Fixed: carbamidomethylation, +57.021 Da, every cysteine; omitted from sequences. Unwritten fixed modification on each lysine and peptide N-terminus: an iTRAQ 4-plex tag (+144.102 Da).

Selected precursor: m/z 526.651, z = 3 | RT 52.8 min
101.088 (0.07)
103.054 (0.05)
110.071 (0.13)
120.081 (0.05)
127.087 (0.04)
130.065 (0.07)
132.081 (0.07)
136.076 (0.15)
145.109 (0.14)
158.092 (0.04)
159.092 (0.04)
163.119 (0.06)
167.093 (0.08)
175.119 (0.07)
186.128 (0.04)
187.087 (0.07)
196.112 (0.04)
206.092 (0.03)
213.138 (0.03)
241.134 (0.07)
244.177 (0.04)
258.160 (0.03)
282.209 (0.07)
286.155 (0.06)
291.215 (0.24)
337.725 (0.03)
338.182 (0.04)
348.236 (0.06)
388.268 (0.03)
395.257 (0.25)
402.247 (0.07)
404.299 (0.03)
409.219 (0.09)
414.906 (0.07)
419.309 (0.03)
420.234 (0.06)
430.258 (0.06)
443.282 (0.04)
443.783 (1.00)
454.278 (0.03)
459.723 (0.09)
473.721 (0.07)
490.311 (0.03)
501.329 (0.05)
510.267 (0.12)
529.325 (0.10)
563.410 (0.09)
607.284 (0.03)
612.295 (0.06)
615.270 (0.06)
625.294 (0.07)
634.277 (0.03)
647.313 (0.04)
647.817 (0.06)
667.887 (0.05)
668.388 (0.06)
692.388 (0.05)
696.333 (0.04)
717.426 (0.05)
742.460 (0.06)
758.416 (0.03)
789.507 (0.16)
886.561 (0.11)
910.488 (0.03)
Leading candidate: VWVYPPEKK
Confidence in the match: 0.99
PTMs: only the fixed ones; Formula: C69[13C]9H120N15[15N]3O16; Calculated mass: 1576.9343 Da; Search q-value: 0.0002
Fragment assignments: [(136.076, "Imm-Y"), (145.109, "cleaved tag"), (159.092, "Imm-W"), (244.177, "b1"), (258.160, "int. WV-28"), (282.209, "y2^2"), (286.155, "int. WV"), (291.215, "y1"), (337.725, "y3-18^2"), (395.257, "y4^2"), (402.247, "int. EK"), (430.258, "b2"), (443.783, "y5^2"), (501.329, "a3"), (529.325, "b3"), (563.410, "y2"), (667.887, "y8^2"), (668.388, "y8^2+i"), (692.388, "b4"), (789.507, "y4"), (886.561, "y5")]

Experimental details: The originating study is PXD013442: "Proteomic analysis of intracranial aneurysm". This one is from Homo sapiens. Conditions of this sample: material: brain vessel tissue; groups in itraq mix: control and three intracranial aneurysm subgroups (pooled). Digestion of the proteins employed trypsin. These are HCD spectra acquired on LTQ Orbitrap.